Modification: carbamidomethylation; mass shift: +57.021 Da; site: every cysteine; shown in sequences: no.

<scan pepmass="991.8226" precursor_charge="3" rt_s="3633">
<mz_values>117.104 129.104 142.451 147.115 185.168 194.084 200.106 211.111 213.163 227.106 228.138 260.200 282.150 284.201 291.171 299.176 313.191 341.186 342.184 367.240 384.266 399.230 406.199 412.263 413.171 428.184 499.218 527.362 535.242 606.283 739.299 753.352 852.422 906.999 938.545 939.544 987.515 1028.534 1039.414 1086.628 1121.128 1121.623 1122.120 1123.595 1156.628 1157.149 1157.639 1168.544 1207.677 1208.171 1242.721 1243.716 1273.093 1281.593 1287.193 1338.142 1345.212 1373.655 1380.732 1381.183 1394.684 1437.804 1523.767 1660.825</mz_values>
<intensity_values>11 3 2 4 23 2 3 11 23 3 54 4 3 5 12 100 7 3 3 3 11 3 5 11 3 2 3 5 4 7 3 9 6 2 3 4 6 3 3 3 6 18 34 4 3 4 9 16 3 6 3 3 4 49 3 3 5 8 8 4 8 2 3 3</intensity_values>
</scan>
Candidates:
1. VQALPEGEYYYHEILGCVVFAEDGSK [0.99]
Mods: only the fixed ones
Theoretical neutral mass: 2972.3902 Da
Precursor error: +18.7 ppm
Bond coverage: 13 of 25
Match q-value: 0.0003
Neutral mass: 2972.446 Da
Interpreted peaks: 129.104: y1-H2O; 147.115: y1; 200.106: internal-QA; 211.111: b2-NH3; 227.106: internal-PE; 228.138: b2; 282.150: b3-NH3; 284.201: internal-ILG; 291.171: y3; 299.176: b3; 313.191: internal-QAL; 384.266: a4; 406.199: y4; 412.263: b4; 413.171: internal-PEGE; 535.242: y5; 606.283: y6; 739.299: internal-PEGEYY; 753.352: y7; 852.422: y8; 1168.544: y11; 1273.093: y22-NH3 2+; 1281.593: y22 2+; 1338.142: y23 2+; 1373.655: y24 2+; 1523.767: y14; 1660.825: y15

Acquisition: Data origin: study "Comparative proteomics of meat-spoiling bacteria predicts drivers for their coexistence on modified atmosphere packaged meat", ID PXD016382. Digestion: trypsin. The instrument was Q Exactive HF-X, and the fragmentation method was HCD.